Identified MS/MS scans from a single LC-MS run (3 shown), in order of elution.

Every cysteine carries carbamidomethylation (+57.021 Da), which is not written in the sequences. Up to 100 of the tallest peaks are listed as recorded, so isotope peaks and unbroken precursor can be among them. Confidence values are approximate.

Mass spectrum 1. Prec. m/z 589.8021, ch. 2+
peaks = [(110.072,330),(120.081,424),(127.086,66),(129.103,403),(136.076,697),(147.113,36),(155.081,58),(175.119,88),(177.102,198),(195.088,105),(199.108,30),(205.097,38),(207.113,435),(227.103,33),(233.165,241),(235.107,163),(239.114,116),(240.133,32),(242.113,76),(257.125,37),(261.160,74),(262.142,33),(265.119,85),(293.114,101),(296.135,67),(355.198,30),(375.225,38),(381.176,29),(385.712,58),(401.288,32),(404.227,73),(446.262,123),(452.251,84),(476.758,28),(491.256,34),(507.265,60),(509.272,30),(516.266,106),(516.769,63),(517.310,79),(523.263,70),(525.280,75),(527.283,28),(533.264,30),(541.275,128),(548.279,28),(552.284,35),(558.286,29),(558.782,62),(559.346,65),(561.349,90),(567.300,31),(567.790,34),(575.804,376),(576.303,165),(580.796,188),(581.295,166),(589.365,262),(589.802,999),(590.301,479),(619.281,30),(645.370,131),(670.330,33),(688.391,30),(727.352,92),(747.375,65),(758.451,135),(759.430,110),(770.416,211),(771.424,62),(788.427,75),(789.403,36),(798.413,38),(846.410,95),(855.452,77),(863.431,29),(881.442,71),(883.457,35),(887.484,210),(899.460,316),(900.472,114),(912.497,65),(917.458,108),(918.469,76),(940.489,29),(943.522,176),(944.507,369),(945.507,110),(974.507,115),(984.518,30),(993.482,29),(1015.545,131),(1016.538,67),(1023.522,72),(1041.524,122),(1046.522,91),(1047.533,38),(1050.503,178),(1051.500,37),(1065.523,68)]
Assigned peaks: [(147.113, "y1 +K"), (262.142, "y2 +D"), (375.225, "y3 +L"), (446.262, "y4 +A"), (559.346, "y5 +L"), (688.391, "y6 +Q(+0.98)"), (759.430, "y7 +A"), (887.484, "y9 +GA"), (944.507, "y10 +G"), (1015.545, "y11 +A"), (235.107, "b2 +YA"), (129.103, "y1-18"), (899.460, "b10-18"), (207.113, "a2"), (580.796, "parent-18(2+)"), (257.125, "internal AGGA"), (136.076, "immonium Y"), (581.295, "parent-18(2+) M+1"), (945.507, "y10 M+1")]
Proposed sequence: YAGGAAQ(+0.98)LALDK 90%
Mass error: -7.0 ppm

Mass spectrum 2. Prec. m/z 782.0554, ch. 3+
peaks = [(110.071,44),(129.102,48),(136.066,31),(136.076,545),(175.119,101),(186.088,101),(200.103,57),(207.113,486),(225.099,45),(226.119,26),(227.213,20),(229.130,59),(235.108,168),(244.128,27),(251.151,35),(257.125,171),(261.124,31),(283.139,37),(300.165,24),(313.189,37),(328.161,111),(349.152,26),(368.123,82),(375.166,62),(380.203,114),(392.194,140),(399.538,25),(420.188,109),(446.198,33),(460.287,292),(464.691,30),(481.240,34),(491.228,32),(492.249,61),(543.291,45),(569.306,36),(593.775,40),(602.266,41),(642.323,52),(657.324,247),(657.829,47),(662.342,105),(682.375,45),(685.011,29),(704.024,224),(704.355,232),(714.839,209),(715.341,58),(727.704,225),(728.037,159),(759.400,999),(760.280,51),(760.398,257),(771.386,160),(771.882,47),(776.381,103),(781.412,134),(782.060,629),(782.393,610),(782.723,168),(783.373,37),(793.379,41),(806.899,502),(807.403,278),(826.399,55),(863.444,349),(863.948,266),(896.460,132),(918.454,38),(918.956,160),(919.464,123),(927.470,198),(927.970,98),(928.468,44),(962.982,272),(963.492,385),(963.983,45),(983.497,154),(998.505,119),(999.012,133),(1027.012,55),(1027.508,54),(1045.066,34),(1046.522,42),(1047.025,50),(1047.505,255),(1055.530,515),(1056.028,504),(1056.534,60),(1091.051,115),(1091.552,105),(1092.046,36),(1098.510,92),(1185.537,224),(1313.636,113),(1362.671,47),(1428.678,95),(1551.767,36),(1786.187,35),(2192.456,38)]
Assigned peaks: [(175.119, "y1 +R"), (460.287, "y4 +ALT"), (662.342, "y6 +SD"), (759.400, "y7 +P"), (380.203, "y7(2+)"), (896.460, "y8 +H"), (983.497, "y9 +S"), (492.249, "y9(2+)"), (1098.510, "y10 +D"), (1185.537, "y11 +S"), (1313.636, "y12 +K"), (657.324, "y12(2+)"), (1428.678, "y13 +D"), (714.839, "y13(2+)"), (771.386, "y14(2+) +L"), (806.899, "y15(2+) +A"), (863.444, "y16(2+) +L"), (927.470, "y17(2+) +Q"), (962.982, "y18(2+) +A"), (998.505, "y19(2+) +A"), (1027.012, "y20(2+) +G"), (685.011, "y20(3+)"), (1055.530, "y21(2+) +G"), (704.024, "y21(3+)"), (1091.051, "y22(2+) +A"), (727.704, "y22(3+)"), (235.108, "b2 +YA"), (349.152, "b4 +GG"), (420.188, "b5 +A"), (491.228, "b6 +A"), (793.379, "b16(2+)"), (918.454, "y17-18(2+)"), (918.956, "y17-17(2+)"), (1046.522, "y21-18(2+)"), (602.266, "b7-17"), (207.113, "a2"), (392.194, "a5"), (776.381, "parent-17(3+)"), (782.060, "parent(3+)"), (186.088, "internal AGG"), (200.103, "internal AQ"), (225.099, "internal SH"), (244.128, "internal DK"), (257.125, "internal AGGA"), (313.189, "internal AQL"), (328.161, "internal GAAQ"), (110.071, "immonium H"), (136.076, "immonium Y"), (657.829, "y12(2+) M+1"), (704.355, "y21(3+) M+1"), (715.341, "y13(2+) M+1"), (728.037, "y22(3+) M+1"), (760.398, "y7 M+1"), (771.882, "y14(2+) M+1"), (782.393, "parent(3+) M+1"), (782.723, "parent(3+) M+2"), (807.403, "y15(2+) M+1"), (863.948, "y16(2+) M+1"), (919.464, "y17-17(2+) M+1"), (927.970, "y17(2+) M+1"), (928.468, "y17(2+) M+2"), (963.492, "y18(2+) M+1"), (999.012, "y19(2+) M+1"), (1027.508, "y20(2+) M+1"), (1047.025, "y21-18(2+) M+1"), (1056.028, "y21(2+) M+1"), (1056.534, "y21(2+) M+2"), (1091.552, "y22(2+) M+1"), (1092.046, "y22(2+) M+2")]
Proposed sequence: YAGGAAQLALDKSDSHPSDALTR 99%
Mass error: -0.5 ppm

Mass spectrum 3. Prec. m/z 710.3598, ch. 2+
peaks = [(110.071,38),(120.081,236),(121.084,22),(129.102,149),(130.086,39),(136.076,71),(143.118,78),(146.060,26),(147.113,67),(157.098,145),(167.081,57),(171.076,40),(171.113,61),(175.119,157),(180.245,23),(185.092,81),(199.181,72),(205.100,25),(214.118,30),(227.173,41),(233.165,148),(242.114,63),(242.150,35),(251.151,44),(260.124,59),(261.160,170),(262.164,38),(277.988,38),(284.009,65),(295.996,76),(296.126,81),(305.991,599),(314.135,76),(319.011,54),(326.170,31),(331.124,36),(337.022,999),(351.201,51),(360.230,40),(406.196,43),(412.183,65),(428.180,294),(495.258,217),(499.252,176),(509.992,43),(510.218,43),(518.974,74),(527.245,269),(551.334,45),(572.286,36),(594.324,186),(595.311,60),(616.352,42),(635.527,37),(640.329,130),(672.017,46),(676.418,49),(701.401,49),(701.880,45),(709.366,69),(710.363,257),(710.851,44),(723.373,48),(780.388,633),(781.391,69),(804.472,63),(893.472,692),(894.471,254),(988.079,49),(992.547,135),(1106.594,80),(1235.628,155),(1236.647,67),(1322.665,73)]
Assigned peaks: [(147.113, "y1 +K"), (351.201, "y3 +GF"), (495.258, "y5 +GS"), (594.324, "y6 +V"), (723.373, "y7 +E"), (780.388, "y8 +G"), (893.472, "y9 +L"), (992.547, "y10 +V"), (1106.594, "y11 +N"), (1235.628, "y12 +E"), (1322.665, "y13 +S"), (185.092, "b2 +PS"), (314.135, "b3 +E"), (428.180, "b4 +N"), (527.245, "b5 +V"), (640.329, "b6 +L"), (129.102, "y1-18"), (130.086, "y1-17"), (167.081, "b2-18"), (296.126, "b3-18"), (510.218, "b5-17"), (157.098, "a2"), (499.252, "a5"), (710.363, "parent(2+)"), (143.118, "internal LG-28"), (171.113, "internal LG"), (214.118, "internal NV"), (331.124, "internal SEN"), (120.081, "immonium F"), (121.084, "immonium F M+1"), (781.391, "y8 M+1"), (894.471, "y9 M+1")]
Proposed sequence: PSENVLGEVGSGFK 99%
Mass error: +0.6 ppm

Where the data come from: This sample is of Homo sapiens origin. The fragments were produced by HCD.